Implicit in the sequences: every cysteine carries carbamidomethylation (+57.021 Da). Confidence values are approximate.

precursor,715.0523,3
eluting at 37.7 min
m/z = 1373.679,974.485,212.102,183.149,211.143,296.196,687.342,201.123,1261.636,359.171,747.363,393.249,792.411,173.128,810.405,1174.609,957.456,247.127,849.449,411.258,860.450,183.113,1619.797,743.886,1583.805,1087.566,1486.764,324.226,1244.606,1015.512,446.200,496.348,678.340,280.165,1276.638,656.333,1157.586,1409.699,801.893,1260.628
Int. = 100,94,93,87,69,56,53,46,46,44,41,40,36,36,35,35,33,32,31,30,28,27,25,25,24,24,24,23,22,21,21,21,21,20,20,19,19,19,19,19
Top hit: ISLPLPNFSSLNLRETNLD
ID confidence: very strong, 99%
Could also be: none
Formula: C95H155N25O31; Monoisotopic mass: 2142.1321 Da; Intensity explained: 71%; Protein match: Vimentin (VIM, P08670); Protein positions: 411-429; Organism: Homo sapiens; Neutral mass: 2142.135 Da; Residues the ladder does not order: L3-P4, P6-F8, R14-N17, L18-D19
What each peak is: 247.127 [y(2)] | 747.363 [y(6)] | 860.450 [y(7)] | 974.485 [y(8)] | 1087.566 [y(9)] | 1174.609 [y(10)] | 1261.636 [y(11)] | 1619.797 [y(14)] | 810.405 [y(14)++] | 1015.512 [y(18)++] | 201.123 [b(2)] | 411.258 [b(4)] | 957.456 [y(8)-NH3] | 1157.586 [y(10)-NH3] | 1244.606 [y(11)-NH3] | 801.893 [y(14)-NH3++] | 183.113 [b(2)-H2O] | 296.196 [b(3)-H2O] | 393.249 [b(4)-H2O] | 173.128 [a(2)] | 183.149 [int(LP-CO)] | 211.143 [int(LP)] | 212.102 [int(PN)] | 324.226 [int(LPL)] | 359.171 [int(PNF)] | 446.200 [int(PNFS)]

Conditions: The sample was taken from Homo sapiens. Recorded for this sample: material: extracellular vesicles from monocyte-derived macrophages. Ion dissociation was performed by HCD.